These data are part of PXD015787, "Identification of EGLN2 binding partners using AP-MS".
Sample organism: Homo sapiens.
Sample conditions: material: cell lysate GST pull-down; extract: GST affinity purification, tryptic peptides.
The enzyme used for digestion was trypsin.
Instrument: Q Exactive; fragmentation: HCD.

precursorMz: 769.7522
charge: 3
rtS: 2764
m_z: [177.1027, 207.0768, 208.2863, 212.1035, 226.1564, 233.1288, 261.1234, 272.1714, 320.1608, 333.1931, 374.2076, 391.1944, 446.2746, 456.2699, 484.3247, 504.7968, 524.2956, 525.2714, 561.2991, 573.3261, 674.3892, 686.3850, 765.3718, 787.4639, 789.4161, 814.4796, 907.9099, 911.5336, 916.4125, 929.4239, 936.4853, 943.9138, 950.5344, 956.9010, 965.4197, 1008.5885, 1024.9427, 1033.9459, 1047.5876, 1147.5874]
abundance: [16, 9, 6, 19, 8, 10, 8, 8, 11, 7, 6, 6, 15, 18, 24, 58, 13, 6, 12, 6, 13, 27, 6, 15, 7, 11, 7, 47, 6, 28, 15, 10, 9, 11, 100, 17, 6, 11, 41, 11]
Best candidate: FK(+57.02)LDLDFPNLPYLLDGKNK
Probability: 40%
Other possibilities: (+57.02)-FKLDLDFPNLPYLLDGKNK (35%); anything else (25%)
Localization is not certain.
Explained peaks under the best match: 1047.5876 y9; 686.3850 y12^2; 936.4853 b7; 787.4639 y7; 446.2746 b3; 524.2956 y9^2; 674.3892 b5; 561.2991 b4; 1147.5874 b9; 950.5344 y8; 789.4161 b6; 333.1931 b2; 374.2076 int(LPY)